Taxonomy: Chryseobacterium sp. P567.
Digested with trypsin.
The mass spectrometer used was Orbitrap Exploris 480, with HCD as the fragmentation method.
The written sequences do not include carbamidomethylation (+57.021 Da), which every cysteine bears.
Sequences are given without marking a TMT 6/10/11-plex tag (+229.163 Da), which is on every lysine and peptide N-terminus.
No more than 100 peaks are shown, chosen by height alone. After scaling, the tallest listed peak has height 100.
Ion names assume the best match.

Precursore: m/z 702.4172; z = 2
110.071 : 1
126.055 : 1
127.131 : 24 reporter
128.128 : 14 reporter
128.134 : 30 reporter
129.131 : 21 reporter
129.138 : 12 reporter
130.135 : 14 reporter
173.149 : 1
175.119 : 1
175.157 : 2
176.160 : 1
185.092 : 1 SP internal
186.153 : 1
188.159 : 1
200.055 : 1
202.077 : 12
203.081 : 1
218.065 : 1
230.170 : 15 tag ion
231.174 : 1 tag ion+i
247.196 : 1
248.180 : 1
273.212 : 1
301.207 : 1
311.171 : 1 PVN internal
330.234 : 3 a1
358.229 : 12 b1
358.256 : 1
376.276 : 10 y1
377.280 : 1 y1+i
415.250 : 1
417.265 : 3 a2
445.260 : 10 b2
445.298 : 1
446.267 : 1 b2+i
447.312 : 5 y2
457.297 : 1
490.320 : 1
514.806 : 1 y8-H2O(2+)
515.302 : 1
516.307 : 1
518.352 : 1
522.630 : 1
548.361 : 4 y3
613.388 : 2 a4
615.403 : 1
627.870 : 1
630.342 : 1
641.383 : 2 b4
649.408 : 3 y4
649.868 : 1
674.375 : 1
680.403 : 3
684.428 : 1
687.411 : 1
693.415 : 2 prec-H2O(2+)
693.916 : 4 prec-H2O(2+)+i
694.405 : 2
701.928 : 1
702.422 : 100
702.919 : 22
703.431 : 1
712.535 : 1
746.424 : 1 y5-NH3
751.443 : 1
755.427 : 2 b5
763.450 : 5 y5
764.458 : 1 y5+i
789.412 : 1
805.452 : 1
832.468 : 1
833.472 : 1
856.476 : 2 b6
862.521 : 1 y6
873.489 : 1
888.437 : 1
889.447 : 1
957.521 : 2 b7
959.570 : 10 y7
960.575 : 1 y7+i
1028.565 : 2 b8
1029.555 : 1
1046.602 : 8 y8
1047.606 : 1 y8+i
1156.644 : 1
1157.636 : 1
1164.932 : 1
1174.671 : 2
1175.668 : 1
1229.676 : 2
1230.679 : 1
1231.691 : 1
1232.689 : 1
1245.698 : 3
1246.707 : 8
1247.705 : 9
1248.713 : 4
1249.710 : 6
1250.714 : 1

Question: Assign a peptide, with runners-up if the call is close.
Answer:
#1 QSPVNTTAK: 0.99

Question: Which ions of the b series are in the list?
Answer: b1, b2, b4, b5, b6, b7 and b8.